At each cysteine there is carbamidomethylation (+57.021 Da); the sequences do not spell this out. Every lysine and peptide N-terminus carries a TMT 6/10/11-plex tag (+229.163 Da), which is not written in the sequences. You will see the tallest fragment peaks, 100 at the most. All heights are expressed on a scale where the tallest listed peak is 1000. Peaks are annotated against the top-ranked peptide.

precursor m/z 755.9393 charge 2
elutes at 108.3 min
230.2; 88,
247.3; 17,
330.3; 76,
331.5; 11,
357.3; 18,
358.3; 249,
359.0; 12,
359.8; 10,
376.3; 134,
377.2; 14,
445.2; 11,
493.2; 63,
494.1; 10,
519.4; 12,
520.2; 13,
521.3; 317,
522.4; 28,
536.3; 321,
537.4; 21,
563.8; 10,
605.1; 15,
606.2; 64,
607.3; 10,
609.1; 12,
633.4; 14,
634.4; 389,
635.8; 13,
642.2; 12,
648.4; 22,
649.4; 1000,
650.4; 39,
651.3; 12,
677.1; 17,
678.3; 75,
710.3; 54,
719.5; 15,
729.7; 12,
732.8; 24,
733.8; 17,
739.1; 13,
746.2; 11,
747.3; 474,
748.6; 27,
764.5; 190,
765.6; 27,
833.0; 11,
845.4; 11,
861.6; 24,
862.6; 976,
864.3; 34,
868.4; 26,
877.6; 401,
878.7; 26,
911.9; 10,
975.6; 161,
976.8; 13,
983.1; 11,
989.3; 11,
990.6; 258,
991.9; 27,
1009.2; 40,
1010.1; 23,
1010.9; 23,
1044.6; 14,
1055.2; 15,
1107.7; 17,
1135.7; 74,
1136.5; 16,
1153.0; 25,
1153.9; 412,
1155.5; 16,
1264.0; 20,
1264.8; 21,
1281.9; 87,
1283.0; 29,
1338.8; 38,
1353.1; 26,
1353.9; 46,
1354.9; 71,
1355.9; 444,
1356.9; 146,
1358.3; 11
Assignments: 376.3 (y1), 536.3 (y2), 649.4 (y3), 764.5 (y4), 877.6 (y5), 990.6 (y6), 1153.9 (y7), 358.3 (b1), 521.3 (b2), 634.4 (b3), 862.6 (b5), 975.6 (b6), 330.3 (a1), 493.2 (a2), 747.3 (precursor-H2O++), 377.2 (y1 13C), 522.4 (b2 13C), 537.4 (y2 13C), 650.4 (y3 13C), 765.6 (y4 13C), 878.7 (y5 13C), 976.8 (b6 13C)
Sequences that fit: {"QYILDICK": "high"}
PTMs: only the fixed ones | Chemical formula: C63[13C]8H117N13[15N]2O18S | Calculated mass: 1509.8631 Da | Precursor error: +0.6 ppm | Cleavages seen: 7 of 7 | From protein: T-complex protein 1 subunit delta (PAPYR_8727, A0ABQ8UA52) | Residues: 261-268 | Protein's organism: Paratrimastix pyriformis | Stretches of unproven order: none

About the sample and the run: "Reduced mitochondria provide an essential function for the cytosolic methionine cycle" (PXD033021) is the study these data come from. Sample organism: Paratrimastix pyriformis. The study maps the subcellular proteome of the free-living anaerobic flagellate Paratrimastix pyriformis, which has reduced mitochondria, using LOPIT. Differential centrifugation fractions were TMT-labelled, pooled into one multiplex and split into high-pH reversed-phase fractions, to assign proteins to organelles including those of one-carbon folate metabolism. The sample: material: cells; tmt channels: differential centrifugation subcellular fractions (LOPIT). Enzymatic digestion was performed using trypsin. The measurements used Orbitrap Fusion as the mass spectrometer and CID for fragmentation. The fragment scans are low resolution (about ±0.5 m/z).